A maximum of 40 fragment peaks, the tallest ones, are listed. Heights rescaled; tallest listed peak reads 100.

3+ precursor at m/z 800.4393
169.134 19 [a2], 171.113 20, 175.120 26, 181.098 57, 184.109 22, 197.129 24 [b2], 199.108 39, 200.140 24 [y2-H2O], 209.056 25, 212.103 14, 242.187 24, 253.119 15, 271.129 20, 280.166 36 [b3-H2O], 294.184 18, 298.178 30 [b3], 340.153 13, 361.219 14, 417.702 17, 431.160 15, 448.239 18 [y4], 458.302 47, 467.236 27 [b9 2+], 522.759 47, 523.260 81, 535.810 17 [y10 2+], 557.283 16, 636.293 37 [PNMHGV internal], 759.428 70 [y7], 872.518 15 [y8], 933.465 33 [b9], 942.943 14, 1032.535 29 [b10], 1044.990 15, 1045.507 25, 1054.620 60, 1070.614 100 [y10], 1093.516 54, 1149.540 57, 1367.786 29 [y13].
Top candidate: VPTVPNMHGVPTVPTLPTITEAK
Est. probability: 0.90
Could also be: -
PTMs: none; Molecular formula: C108H179N27O32S; Error: +1.3 ppm; Explained intensity: 40%; Bonds covered: 8 of 22; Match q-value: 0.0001; Residues whose order the peaks leave open: V1-P2, V4-G9, P11-V13, P14-T15, P17-I19, T20-K23

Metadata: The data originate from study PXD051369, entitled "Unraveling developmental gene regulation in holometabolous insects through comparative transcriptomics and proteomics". The sample derives from Bombyx mori. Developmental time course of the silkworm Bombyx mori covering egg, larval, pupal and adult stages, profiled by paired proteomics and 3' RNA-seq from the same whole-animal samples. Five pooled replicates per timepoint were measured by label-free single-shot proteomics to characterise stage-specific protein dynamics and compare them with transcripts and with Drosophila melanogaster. Recorded for this sample: material: whole animal; time: pupa, day 3 post-pupation; stage: pupa. The proteins were cleaved with trypsin. The mass spectrometer used was Orbitrap Exploris 480, with HCD as the fragmentation method.